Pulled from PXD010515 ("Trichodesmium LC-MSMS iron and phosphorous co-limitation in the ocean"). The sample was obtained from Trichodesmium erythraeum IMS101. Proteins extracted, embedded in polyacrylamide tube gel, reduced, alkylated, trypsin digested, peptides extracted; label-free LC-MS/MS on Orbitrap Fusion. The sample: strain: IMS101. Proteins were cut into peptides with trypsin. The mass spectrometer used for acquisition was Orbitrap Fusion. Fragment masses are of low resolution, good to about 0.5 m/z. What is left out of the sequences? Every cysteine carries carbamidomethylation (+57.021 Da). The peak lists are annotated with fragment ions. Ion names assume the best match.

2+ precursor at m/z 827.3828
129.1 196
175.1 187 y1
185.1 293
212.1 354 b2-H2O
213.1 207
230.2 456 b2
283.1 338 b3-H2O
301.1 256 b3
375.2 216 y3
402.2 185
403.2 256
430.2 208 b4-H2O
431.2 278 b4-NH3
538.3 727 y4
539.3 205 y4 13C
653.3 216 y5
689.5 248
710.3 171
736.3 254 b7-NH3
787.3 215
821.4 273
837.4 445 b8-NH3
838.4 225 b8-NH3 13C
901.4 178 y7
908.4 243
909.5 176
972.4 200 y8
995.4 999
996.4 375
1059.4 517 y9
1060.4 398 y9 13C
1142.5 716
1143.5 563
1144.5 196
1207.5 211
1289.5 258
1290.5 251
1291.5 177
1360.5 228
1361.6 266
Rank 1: QTAFFSATM[+15.9949]DYSIR (prob. 99%)
PTMs: oxidation on M9
Molecular formula: C73H108N18O24S
Theoretical neutral mass: 1652.7505 Da
Share of listed intensity explained: 46%
Bonds covered: 9 of 13
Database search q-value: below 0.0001
Protein match: RNA helicase (Tery_3732, Q10Y86)
Residues: 185-198
Species: Trichodesmium erythraeum
Precursor neutral mass: 1652.751 Da